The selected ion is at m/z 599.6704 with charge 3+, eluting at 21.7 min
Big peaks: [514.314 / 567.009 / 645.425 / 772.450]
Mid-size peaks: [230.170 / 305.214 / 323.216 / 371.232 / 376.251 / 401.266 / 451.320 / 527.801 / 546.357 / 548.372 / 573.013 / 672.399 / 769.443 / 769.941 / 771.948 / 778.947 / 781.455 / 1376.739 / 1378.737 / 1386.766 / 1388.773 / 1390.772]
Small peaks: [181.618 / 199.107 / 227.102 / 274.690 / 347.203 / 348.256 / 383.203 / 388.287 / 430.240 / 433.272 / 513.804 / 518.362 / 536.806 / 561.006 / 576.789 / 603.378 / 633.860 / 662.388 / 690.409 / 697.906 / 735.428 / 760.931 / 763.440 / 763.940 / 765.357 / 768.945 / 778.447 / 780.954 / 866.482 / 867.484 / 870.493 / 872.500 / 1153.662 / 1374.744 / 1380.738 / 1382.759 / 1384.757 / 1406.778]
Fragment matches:
ion	m/z
y1	451.320
y2	548.372
y2 2+	274.690
y3	645.425
y3 2+	323.216
y4 2+	401.266
y6 2+	514.314
b1	376.251
b2	433.272
b3	546.357
b4	603.378
b8 2+	576.789
y8-H3PO4	1153.662
y10-H3PO4 2+	662.388
b5-H3PO4	672.399
b8-H3PO4 2+	527.801
a1	348.256
a3	518.362
p-H3PO4 3+	567.009
PE-CO internal	199.107
PE internal	227.102
PER internal	383.203
whole tag	305.214
Candidate sequences: {"[+304.2071]-AGLGS[+79.9663]PERPPK[+304.2071]": "confident"}
Precursor error: +2.8 ppm | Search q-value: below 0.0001 | Protein match: Coiled-coil domain-containing protein 86 (CCDC86, Q9H6F5) | Organism: Homo sapiens | Observed mass: 1795.989 Da | Order taken from the database: P6-E7

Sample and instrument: Organism of origin: Homo sapiens. Recorded for this sample: strain: RPE1; material: cells; tmt mix: wild type and Cdh1 mutant, barasertib and untreated. Digest: trypsin. The fragmentation method was HCD, and the measurements were made on Orbitrap Eclipse.